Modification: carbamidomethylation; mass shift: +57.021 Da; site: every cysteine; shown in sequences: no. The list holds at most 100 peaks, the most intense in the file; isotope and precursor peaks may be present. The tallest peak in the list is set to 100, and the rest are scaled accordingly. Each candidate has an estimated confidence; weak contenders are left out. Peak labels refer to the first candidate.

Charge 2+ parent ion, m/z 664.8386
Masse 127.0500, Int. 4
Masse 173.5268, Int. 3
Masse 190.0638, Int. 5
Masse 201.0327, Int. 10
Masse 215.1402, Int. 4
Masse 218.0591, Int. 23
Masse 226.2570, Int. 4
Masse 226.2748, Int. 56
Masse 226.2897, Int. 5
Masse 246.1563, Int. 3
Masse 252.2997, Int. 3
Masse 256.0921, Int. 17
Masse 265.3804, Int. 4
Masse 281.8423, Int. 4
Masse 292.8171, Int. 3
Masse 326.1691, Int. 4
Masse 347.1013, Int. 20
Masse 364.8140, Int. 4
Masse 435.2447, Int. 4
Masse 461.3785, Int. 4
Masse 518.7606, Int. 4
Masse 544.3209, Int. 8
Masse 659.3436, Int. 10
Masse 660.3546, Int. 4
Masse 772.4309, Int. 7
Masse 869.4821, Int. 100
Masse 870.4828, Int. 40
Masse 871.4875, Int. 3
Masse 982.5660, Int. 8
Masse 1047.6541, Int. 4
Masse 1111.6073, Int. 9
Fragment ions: 246.1563 (y2 +AR), 544.3209 (y5 +QAV), 659.3436 (y6 +D), 772.4309 (y7 +L), 869.4821 (y8 +P), 435.2447 (y8^2+), 982.5660 (y9 +L), 1111.6073 (y10 +E), 218.0591 (b2 +GC), 347.1013 (b3 +E), 190.0638 (a2), 326.1691 (int PLD), 870.4828 (y8 iso1), 871.4875 (y8 iso2)
Candidates:
#1 GCELPLDQAVAR	0.90
Modifications: only the fixed ones
Molecular formula: C55H93N17O19S
Mass error: +5.4 ppm
Share of listed intensity explained: 65%
Bonds covered: 7 of 11
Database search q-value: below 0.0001
Stretches of unproven order: G1-C2, Q8-V10, A11-R12

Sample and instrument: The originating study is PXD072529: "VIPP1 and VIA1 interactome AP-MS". Species listed for the study: Synechocystis sp. PCC 6803 and Chlamydomonas reinhardtii. Sample conditions: extract: co-immunoprecipitation eluate, in-gel trypsin digest. Digestion protease: trypsin. Fragmentation technique: HCD.